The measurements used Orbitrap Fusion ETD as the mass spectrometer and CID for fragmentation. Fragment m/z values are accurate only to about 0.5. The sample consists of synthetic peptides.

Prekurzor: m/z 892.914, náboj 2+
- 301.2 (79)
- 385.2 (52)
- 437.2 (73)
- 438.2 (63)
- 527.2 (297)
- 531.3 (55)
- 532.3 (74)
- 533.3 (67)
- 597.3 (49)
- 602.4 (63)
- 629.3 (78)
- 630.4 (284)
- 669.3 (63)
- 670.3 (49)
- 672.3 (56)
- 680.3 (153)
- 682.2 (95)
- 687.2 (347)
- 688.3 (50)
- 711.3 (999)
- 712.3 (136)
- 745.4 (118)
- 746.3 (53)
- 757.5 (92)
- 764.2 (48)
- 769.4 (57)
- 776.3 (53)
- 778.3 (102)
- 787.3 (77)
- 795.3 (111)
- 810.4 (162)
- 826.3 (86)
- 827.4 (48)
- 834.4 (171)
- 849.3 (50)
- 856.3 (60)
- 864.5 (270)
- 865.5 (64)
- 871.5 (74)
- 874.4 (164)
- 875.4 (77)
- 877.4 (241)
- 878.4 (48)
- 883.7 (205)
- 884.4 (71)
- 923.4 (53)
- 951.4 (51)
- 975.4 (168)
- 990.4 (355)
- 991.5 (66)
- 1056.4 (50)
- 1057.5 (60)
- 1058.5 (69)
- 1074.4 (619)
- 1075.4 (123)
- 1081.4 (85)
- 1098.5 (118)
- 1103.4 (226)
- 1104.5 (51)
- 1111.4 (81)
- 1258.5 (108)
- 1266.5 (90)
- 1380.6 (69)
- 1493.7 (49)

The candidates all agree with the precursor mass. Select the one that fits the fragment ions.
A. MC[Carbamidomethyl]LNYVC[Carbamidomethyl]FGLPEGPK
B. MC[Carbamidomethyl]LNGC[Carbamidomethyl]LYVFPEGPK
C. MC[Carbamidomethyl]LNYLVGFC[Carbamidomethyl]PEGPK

MC[Carbamidomethyl]LNYLVGFC[Carbamidomethyl]PEGPK, option C.

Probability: 99%
Interpreted peaks: y3 +GPK (301.2), y5 +PE (527.2), y6 +C[Carbamidomethyl] (687.2), y7 +F (834.4), y9 +VG (990.4), y10 +L (1103.4), y11 +Y (1266.5), y12 +N (1380.6), y13 +L (1493.7), b5 (682.2), b6 +L (795.3), b8 +VG (951.4), b9 +F (1098.5), b10 +C[Carbamidomethyl] (1258.5), y6-H2O (669.3), y8-NH3 (874.4), b6-NH3 (778.3), b7-NH3 (877.4), b9-NH3 (1081.4), a8 (923.4), parent-H2O^2+ (883.7), y6 iso1 (688.3), y8-NH3 iso1 (875.4), b7-NH3 iso1 (878.4), y9 iso1 (991.5), y10 iso1 (1104.5)